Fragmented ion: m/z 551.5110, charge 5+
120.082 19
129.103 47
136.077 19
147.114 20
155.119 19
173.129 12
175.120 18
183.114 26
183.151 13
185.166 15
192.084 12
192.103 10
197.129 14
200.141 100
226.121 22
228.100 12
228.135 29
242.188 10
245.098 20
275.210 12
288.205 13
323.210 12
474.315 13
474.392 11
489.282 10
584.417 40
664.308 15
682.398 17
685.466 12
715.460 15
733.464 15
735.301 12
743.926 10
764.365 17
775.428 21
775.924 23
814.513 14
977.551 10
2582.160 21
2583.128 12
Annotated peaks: 147.114 -> y1 | 275.210 -> y2 | 584.417 -> y5 | 685.466 -> y6 | 814.513 -> y7 | 775.428 -> y13^2+ | 228.135 -> b2 | 129.103 -> y1-H2O | 200.141 -> a2 | 323.210 -> int. PPK | 136.077 -> immonium Y | 775.924 -> y13^2+ 13C
Proposed peptide: NLPPKVPITPM(ox)PQYSIM(ox)ETPVLKK
Probability correct: 90%
Mods: oxidation on M11 and oxidation on M17
Monoisotopic mass: 2752.4907 Da
Intensity explained: 46%
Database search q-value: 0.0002
Residues the ladder does not order: N1-L2, P3-M11, P12-M17, P20-L22

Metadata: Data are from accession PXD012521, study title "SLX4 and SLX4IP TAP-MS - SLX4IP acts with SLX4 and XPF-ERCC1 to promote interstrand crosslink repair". Species sampled: Homo sapiens. The peptides come from proteins digested with trypsin. MS instrument: Q Exactive | fragmentation: HCD.